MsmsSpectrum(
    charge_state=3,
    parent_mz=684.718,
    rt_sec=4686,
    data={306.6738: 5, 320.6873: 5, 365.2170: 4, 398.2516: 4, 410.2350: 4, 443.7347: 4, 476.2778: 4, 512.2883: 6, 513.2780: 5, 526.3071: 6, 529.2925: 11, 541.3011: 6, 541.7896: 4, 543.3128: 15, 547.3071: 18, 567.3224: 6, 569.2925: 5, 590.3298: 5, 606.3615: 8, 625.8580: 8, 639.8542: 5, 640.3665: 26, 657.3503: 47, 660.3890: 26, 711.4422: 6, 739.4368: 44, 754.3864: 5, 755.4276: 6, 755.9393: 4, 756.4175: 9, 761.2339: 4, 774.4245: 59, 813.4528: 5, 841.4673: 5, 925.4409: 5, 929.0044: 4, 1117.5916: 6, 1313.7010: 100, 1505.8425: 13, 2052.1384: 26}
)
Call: VKTDVPVPVD(-h2o)VFNIADITK
ID confidence: 35%
What each peak is: 320.69 -> b6(2+), 410.24 -> b8-17(2+), 476.28 -> y4, 529.29 -> y5-18, 543.31 -> b5, 547.31 -> y5, 639.85 -> b12(2+), 640.37 -> b6, 657.35 -> y12(2+), 660.39 -> y6, 711.44 -> a7, 739.44 -> b7, 755.43 -> y14(2+), 756.42 -> y7-18, 774.42 -> y7, 1117.59 -> y10, 1313.70 -> y12, 1505.84 -> b14, 2052.14 -> p

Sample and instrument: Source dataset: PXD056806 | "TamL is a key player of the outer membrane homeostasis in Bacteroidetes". The sample comes from Flavobacterium johnsoniae. Digestion of the proteins employed trypsin. MS used: timsTOF Pro.